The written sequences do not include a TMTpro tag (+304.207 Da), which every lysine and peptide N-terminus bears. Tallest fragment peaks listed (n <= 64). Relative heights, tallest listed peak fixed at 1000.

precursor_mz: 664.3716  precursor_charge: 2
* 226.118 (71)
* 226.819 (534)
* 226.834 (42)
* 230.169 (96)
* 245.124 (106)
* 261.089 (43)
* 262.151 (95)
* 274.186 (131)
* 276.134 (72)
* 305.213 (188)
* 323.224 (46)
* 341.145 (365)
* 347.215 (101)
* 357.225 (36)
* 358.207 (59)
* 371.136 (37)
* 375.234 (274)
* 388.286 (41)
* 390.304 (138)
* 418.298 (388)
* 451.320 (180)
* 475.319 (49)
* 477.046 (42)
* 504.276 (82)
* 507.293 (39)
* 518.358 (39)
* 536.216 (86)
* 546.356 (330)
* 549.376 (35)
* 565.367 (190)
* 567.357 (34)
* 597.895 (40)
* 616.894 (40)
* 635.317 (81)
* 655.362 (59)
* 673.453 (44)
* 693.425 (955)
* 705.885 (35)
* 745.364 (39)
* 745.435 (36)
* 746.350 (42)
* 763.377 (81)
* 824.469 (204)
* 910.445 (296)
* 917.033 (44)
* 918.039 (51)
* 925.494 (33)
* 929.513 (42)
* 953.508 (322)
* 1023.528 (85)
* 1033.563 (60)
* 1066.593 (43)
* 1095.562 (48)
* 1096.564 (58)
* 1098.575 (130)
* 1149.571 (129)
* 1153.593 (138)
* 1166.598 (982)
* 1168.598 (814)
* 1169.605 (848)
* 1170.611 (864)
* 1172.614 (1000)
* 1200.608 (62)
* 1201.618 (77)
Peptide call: LFQMELSR (99%)
Mods: only the fixed ones
Chemical formula: C53[13C]7H99N13[15N]2O16S
Precursor error: -0.3 ppm
Share of listed intensity explained: 32%
Backbone bonds with an ion: 6 of 7
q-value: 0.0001
Neutral mass: 1326.729 Da
Fragment assignments:
* 226.118 (71) ?
* 226.819 (534) ?
* 226.834 (42) ?
* 230.169 (96) ?
* 245.124 (106) y2-NH3
* 261.089 (43) ?
* 262.151 (95) y2
* 274.186 (131) ?
* 276.134 (72) ?
* 305.213 (188) tag ion
* 323.224 (46) ?
* 341.145 (365) ?
* 347.215 (101) ?
* 357.225 (36) y3-H2O
* 358.207 (59) y3-NH3
* 371.136 (37) ?
* 375.234 (274) y3
* 388.286 (41) ?
* 390.304 (138) a1
* 418.298 (388) b1
* 451.320 (180) ?
* 475.319 (49) ?
* 477.046 (42) ?
* 504.276 (82) y4
* 507.293 (39) ?
* 518.358 (39) ?
* 536.216 (86) internal-FQME
* 546.356 (330) ?
* 549.376 (35) ?
* 565.367 (190) b2
* 567.357 (34) ?
* 597.895 (40) ?
* 616.894 (40) ?
* 635.317 (81) y5
* 655.362 (59) p-H2O²⁺
* 673.453 (44) ?
* 693.425 (955) b3
* 705.885 (35) ?
* 745.364 (39) y6-H2O
* 745.435 (36) ?
* 746.350 (42) y6-NH3
* 763.377 (81) y6
* 824.469 (204) b4
* 910.445 (296) y7
* 917.033 (44) ?
* 918.039 (51) ?
* 925.494 (33) ?
* 929.513 (42) ?
* 953.508 (322) b5
* 1023.528 (85) ?
* 1033.563 (60) ?
* 1066.593 (43) b6
* 1095.562 (48) ?
* 1096.564 (58) ?
* 1098.575 (130) ?
* 1149.571 (129) ?
* 1153.593 (138) ?
* 1166.598 (982) ?
* 1168.598 (814) ?
* 1169.605 (848) ?
* 1170.611 (864) ?
* 1172.614 (1000) ?
* 1200.608 (62) ?
* 1201.618 (77) ?

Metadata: The sample originates from Bdellovibrio bacteriovorus HD100. enzyme=trypsin. Acquired on Orbitrap Fusion Lumos.